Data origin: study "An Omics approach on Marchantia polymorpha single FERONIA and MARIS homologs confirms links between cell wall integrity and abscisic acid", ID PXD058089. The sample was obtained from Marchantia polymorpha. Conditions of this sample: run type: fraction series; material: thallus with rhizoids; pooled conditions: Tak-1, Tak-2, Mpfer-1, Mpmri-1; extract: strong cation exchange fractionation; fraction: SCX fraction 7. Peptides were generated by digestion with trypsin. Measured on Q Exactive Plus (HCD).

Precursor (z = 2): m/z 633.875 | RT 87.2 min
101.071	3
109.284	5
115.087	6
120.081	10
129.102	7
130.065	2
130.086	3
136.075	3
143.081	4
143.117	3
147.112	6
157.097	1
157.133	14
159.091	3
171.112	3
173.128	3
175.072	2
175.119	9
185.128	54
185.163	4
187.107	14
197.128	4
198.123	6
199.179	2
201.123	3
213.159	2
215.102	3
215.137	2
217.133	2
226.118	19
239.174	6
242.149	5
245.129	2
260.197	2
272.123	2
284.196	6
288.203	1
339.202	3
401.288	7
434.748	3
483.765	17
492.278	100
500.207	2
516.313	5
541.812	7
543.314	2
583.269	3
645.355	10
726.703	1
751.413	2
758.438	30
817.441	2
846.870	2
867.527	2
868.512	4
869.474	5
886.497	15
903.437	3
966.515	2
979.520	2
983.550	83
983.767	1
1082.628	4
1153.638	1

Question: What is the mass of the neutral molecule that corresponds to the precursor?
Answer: Computed: 1265.735 Da. Method: (m/z − 1.00728) × 2.

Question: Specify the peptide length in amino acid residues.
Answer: Its length is 11 residues.

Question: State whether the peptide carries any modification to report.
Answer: No, nothing to report.

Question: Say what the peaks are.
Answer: 492.28 is y8++, 983.55 is y8+, 185.13 is b2+, 758.44 is y6+, 226.12 is internal-PQ, 483.77 is y8-NH3++, 886.50 is y7+, 157.13 is a2+, 645.36 is y5+, 175.12 is y1+, 541.81 is y9++, 401.29 is y3+, 284.20 is b3+, 198.12 is internal-PQ-CO, 242.15 is internal-QL, 516.31 is y4+, 869.47 is y7-NH3+, 1082.63 is y9+, 197.13 is internal-VP, 434.75 is y7-H2O++, 339.20 is internal-PQL, 101.07 is immonium Q, 143.12 is internal-AV-CO, 583.27 is internal-PQLED, 171.11 is internal-AV, 966.52 is y8-NH3+, 288.20 is y2+

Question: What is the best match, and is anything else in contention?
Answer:
1. LAVPQLEDIIR (confidence 99%)